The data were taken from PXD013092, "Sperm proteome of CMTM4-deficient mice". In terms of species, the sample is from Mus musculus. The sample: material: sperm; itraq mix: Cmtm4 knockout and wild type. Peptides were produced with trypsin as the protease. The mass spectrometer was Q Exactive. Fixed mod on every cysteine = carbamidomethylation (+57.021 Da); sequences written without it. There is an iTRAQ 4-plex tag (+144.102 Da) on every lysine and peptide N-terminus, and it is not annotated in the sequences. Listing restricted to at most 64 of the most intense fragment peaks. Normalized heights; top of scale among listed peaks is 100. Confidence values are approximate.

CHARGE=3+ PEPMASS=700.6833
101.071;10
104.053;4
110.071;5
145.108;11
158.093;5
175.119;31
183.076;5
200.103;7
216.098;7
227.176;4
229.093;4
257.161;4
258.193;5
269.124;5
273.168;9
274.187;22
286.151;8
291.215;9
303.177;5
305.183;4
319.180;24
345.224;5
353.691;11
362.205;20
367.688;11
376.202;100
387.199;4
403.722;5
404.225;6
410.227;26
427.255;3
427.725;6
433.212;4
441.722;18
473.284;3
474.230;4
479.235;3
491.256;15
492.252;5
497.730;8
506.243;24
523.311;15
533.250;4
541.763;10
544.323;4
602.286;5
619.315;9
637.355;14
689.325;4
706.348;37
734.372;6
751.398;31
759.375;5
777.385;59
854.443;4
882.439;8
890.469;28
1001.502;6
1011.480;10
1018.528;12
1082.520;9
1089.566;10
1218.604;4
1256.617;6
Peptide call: QHLNNMEAQLASQSTQR (very strong)
Mods: only the fixed ones
Elemental formula: C82[13C]3H142N29[15N]O30S
Precursor mass error: -0.9 ppm
Explained intensity: 84%
Bond coverage: 16 of 16
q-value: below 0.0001
Protein's organism: Mus musculus
Neutral mass: 2099.028 Da
Order taken from the database: none
Assigned peaks:
b5^2	376.202
y7	777.385
y6	706.348
y1	175.119
b5	751.398
y8	890.469
b2	410.227
b7^2	506.243
b4^2	319.180
b6^2	441.722
y4	491.256
b3	523.311
b4	637.355
y9	1018.528
tag ion	145.108
b5-NH3^2	367.688
y10	1089.566
b7	1011.480
imm. Q	101.071
b8^2	541.763
b1	273.168
y5	619.315
b8	1082.520
y2-NH3	286.151
b6	882.439
b7-NH3^2	497.730
internal-SQ	216.098
internal-AQ	200.103
b5-NH3	734.372
y9-NH3	1001.502
y3	404.225
y1-NH3	158.093
imm. H	110.071
y5-NH3	602.286
y2	303.177
y7-H2O	759.375
imm. M	104.053
y4-NH3	474.230
b8-NH3^2	533.250
b6-NH3^2	433.212
internal-NN	229.093
y3-NH3	387.199
y11	1218.604
y6-NH3	689.325
a6	854.443
internal-HLNN	479.235